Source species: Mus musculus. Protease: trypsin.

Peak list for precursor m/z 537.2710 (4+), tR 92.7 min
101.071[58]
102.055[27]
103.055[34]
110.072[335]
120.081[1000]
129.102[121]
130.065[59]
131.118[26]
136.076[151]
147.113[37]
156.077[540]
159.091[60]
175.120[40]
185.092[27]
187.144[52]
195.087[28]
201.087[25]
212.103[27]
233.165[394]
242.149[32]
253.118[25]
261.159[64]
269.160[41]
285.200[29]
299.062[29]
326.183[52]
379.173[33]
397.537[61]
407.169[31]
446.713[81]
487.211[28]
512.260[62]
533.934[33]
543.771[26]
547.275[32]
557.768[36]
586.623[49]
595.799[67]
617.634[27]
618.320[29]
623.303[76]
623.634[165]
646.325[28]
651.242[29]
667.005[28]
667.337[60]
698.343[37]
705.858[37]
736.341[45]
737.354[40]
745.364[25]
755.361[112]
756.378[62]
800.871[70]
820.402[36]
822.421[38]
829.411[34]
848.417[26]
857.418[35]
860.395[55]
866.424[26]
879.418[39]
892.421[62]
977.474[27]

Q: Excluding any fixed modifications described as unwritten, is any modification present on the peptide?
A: No modifications to list.

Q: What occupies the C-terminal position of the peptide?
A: Histidine, symbol H.

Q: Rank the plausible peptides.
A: FLQTGHEDKVVHGWWGIH (high, 99%)

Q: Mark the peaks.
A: 156.08 is y1; 269.16 is y2; 326.18 is y3; 512.26 is y4; 698.34 is y5; 755.36 is y6; 892.42 is y7; 446.71 is y7 2+; 667.34 is y11 2+; 533.93 is y13 3+; 879.42 is y15 2+; 586.62 is y15 3+; 667.01 is y17 3+; 261.16 is b2; 820.40 is y14-NH3 2+; 233.17 is a2; 195.09 is int. GH; 242.15 is int. LQ; 487.21 is int. GWWG; 101.07 is Imm-Q; 102.06 is Imm-E; 110.07 is Imm-H; 120.08 is Imm-F; 159.09 is Imm-W

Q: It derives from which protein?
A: Starch-binding domain-containing protein 1 (Stbd1, Q8C7E7), residues 321 to 338.

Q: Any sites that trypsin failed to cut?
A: 1 missed: after K9.

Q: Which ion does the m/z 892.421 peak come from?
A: The peak at m/z 892.421 belongs to y7, i.e. the last 7 residues (HGWWGIH), charge 1+.

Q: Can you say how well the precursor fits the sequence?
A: The calculated m/z is 537.2709, so the error is +0.2 ppm.